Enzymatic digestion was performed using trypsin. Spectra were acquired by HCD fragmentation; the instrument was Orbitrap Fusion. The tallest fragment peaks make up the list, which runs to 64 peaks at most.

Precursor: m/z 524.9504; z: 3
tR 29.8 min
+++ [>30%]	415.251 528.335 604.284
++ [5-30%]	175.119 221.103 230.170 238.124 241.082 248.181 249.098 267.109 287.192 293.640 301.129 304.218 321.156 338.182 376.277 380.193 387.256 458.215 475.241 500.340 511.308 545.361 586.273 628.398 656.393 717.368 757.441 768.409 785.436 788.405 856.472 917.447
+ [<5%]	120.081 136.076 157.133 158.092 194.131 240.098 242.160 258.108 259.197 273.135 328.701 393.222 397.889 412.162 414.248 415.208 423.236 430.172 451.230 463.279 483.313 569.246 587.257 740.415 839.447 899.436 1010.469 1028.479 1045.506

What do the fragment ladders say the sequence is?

The neutral mass is 1571.829 Da for the 3+ precursor at m/z 524.9504.

y series, C-terminal residue first, counted from water plus a proton (19.018):
y1 175.119: +156.101 = R
y2 338.182: +163.063 = Y
y3 475.241: +137.059 = H
y4 604.284: +129.043 = E
y5 717.368: +113.084 = L/I
y6 788.405: +71.037 = A
y7 917.447: +129.042 = E
y8 1045.506: +128.059 = Q
Mass difference, last y ion to MH+: 527.33 = a gap, not read here

For the b series, read from the N-terminus and start from a proton (1.007):
b1 287.192: +286.185 = G with the terminal +229.16
b2 415.251: +128.059 = Q
b3 528.335: +113.084 = L/I
b4 656.393: +128.058 = Q
b5 785.436: +129.043 = E
b6 856.472: +71.036 = A

Peptide matched to the spectrum: (+229.16)-GQLQEAIEHYR, computed mass 1571.826 Da. The mass differences alone cannot distinguish L from I.

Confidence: 99%
Marked peaks: 175.119 -> y1 | 338.182 -> y2 | 475.241 -> y3 | 238.124 -> y3++ | 604.284 -> y4 | 717.368 -> y5 | 788.405 -> y6 | 917.447 -> y7 | 1045.506 -> y8 | 287.192 -> b1 | 415.251 -> b2 | 528.335 -> b3 | 656.393 -> b4 | 785.436 -> b5 | 856.472 -> b6 | 158.092 -> y1-NH3 | 321.156 -> y2-NH3 | 458.215 -> y3-NH3 | 586.273 -> y4-H2O | 587.257 -> y4-NH3 | 293.640 -> y4-H2O++ | 899.436 -> y7-H2O | 1028.479 -> y8-NH3 | 511.308 -> b3-NH3 | 768.409 -> b5-NH3 | 839.447 -> b6-NH3 | 259.197 -> a1 | 387.256 -> a2 | 500.340 -> a3 | 628.398 -> a4 | 757.441 -> a5 | 240.098 -> QE-H2O internal | 249.098 -> EH-H2O internal | 258.108 -> QE internal | 267.109 -> EH internal | 273.135 -> HY-CO internal | 301.129 -> HY internal | 380.193 -> IEH internal | 412.162 -> EHY-H2O internal | 430.172 -> EHY internal | 451.230 -> AIEH internal | 136.076 -> Imm-Y | 230.170 -> cleaved tag